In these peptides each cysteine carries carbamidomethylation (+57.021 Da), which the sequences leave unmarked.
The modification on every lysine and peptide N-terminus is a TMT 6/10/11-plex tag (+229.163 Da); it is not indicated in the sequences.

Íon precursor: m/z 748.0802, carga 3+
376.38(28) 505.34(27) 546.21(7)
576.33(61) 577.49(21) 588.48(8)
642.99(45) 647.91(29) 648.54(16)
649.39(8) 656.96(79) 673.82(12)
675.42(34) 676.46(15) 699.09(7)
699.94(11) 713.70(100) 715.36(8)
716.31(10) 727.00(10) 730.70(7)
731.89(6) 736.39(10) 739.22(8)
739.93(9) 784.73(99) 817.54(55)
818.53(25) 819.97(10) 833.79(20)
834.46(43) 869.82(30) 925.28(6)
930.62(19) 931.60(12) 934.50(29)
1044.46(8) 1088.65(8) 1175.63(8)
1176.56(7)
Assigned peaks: 376.38 y1 | 505.34 y2 | 576.33 y3 | 675.42 y4 | 817.54 y6 | 930.62 y7 | 1088.65 b7 | 1175.63 b8 | 588.48 b8++ | 656.96 b9++ | 713.70 b10++ | 784.73 b12++ | 833.79 b13++ | 869.82 b14++ | 647.91 b9-H2O++ | 739.93 b11-H2O++ | 925.28 b15-H2O++ | 577.49 y3 M+1 | 676.46 y4 M+1 | 818.53 y6 M+1 | 931.60 y7 M+1 | 1176.56 b8 M+1
First choice: ELQNCITSHLAAVAEK (99%)
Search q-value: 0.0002
From protein: Eukaryotic translation initiation factor 3 subunit E (PAPYR_4895, A0ABQ8UM88)
Residues: 569-584
Order taken from the database: E1-T7

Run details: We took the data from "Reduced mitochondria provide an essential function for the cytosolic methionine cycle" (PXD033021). The sample originates from Paratrimastix pyriformis. The sample was digested using trypsin. Spectra from Orbitrap Fusion, fragmentation method CID. The fragment scans are low resolution (about ±0.5 m/z).